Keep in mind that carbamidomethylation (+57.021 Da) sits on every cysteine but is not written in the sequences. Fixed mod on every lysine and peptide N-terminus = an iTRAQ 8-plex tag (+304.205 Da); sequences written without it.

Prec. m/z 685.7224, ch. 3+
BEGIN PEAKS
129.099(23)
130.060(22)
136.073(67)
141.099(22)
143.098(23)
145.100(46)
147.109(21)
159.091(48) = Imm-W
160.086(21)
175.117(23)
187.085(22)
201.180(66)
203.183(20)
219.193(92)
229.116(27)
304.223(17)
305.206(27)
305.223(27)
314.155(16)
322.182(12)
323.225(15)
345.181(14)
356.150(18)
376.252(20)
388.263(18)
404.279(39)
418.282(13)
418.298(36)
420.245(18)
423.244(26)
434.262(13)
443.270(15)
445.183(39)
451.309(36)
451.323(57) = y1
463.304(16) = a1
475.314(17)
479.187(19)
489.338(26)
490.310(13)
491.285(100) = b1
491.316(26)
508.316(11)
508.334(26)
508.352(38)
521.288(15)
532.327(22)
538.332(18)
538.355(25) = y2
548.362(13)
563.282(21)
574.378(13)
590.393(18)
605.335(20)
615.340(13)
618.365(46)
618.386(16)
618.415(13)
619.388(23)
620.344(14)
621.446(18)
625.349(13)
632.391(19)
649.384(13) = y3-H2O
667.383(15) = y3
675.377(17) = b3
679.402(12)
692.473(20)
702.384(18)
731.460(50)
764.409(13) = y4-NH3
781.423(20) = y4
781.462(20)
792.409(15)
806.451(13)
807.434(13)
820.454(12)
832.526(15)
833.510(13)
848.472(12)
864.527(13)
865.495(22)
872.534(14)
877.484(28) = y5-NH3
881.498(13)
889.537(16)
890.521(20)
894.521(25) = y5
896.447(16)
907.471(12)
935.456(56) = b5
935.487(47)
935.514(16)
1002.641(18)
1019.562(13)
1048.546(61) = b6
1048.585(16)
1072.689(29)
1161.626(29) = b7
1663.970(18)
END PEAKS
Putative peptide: WPSMEIILNESK
Conf.: 0.99
Modifications: only the fixed ones | Elemental formula: C79[13C]14H151N21[15N]2O26S | Calculated mass: 2054.1332 Da | Mass error: +5.9 ppm | Matched intensity: 22% | Backbone bonds with an ion: 9 of 11 | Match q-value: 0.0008

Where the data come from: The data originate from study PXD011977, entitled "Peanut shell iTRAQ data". Origin (species): Arachis hypogaea. Experimental condition: run type: fraction series; material: shell; extract: high-pH reversed-phase peptide fraction; itraq channels: mixed treatment conditions. Enzyme: trypsin. MS instrument: TripleTOF 5600.